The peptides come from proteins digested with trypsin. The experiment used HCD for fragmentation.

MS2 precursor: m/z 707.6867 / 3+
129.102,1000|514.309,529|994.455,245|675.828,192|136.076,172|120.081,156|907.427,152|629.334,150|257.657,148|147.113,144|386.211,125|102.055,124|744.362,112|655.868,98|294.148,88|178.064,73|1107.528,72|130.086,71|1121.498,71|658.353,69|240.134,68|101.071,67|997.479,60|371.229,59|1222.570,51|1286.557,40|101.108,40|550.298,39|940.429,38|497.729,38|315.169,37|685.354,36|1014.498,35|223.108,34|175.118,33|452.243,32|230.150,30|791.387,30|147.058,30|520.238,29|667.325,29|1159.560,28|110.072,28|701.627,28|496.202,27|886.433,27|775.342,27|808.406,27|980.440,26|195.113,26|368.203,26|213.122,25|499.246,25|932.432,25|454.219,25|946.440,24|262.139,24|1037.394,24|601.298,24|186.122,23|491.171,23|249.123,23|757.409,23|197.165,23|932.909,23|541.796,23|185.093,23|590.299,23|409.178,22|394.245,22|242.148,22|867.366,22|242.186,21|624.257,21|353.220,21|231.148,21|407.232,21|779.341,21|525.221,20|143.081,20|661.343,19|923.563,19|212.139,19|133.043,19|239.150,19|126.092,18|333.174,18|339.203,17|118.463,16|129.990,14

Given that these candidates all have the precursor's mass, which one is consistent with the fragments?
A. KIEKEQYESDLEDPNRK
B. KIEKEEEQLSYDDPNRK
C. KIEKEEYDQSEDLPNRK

B, that is, KIEKEEEQLSYDDPNRK. b and y ion matches: 8 for A, 16 for B and 8 for C.

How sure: confident, 99%
Fragment assignments: {"y1": 147.113, "y4": 514.309, "y4^2+": 257.657, "y5": 629.334, "y5^2+": 315.169, "y6": 744.362, "y7": 907.427, "y7^2+": 454.219, "y8": 994.455, "y8^2+": 497.729, "y9": 1107.528, "y15^2+": 940.429, "b2": 242.186, "b3": 371.229, "b6": 757.409, "b8": 1014.498, "y1-H2O": 129.102, "y1-NH3": 130.086, "b3-H2O": 353.220, "b8-NH3": 997.479, "b8-NH3^2+": 499.246, "a1": 101.108, "internal PNR": 368.203, "Q immonium": 101.071, "E immonium": 102.055, "Y immonium": 136.076}
Probable co-eluting peptide: KFEDATVQSDM[Oxidation]K/2 at m/z 707.83, with y2 294.148, y4 496.202, b4 520.238, b7 791.387, y11 1286.557